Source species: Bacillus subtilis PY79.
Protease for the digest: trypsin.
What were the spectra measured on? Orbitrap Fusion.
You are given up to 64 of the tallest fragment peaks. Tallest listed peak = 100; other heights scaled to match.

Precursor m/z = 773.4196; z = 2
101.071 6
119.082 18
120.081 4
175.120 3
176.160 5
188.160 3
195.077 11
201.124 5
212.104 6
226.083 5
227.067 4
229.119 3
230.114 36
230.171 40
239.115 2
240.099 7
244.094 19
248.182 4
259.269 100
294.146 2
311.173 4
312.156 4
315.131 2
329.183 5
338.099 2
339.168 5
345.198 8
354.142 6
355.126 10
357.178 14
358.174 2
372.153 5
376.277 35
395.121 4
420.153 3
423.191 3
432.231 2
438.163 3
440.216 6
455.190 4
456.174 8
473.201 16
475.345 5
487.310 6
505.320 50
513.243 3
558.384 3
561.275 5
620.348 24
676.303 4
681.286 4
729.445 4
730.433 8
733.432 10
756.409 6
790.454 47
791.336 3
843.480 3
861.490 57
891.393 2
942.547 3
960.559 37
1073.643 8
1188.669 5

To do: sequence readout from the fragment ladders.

Given a precursor m/z of 773.4196 and a charge of 2+, the neutral mass equals 1544.825 Da.

y ladder (C-terminus first), start = water + proton (19.018):
y1 376.277: +357.259 = K(+229.16)
y2 505.320: +129.043 = E
y3 620.348: +115.028 = D
y4 733.432: +113.084 = L/I
y5 790.454: +57.022 = G
y6 861.490: +71.036 = A
y7 960.559: +99.069 = V
y8 1073.643: +113.084 = L/I
y9 1188.669: +115.026 = D
Step from the last y ion to MH+: 357.16 = an unread stretch

b series, read from the N-terminus, beginning at a proton (1.007):
b2 230.114: +229.107 = a gap that could be Q + T
b3 358.174: +128.060 = Q
b4 473.201: +115.027 = D

These singly charged ions give only part of the sequence: [gap 229.107]QDLVAGLDEK[+229.1629]. I and L are not distinguished.

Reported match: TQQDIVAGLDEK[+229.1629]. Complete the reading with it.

TQ accounts for the 229.107 gap (calc. 229.106).
Its calculated mass is 1544.825 Da, and the precursor gives 1544.825.

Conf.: 99%
Ion assignments: y1 +K[+229.1629] (376.277), y2 +E (505.320), y3 +D (620.348), y4 +L (733.432), y5 +G (790.454), y6 +A (861.490), y7 +V (960.559), y8 +I (1073.643), y9 +D (1188.669), b2 +TQ (230.114), b3 +Q (358.174), b4 +D (473.201), y2-H2O (487.310), y6-H2O (843.480), y7-H2O (942.547), b2-H2O (212.104), b4-H2O (455.190), b4-NH3 (456.174), internal DI-CO (201.124), internal DI (229.119), internal QD (244.094), internal QDI (357.178), internal QQD (372.153), Imm-Q (101.071), tag ion (230.171)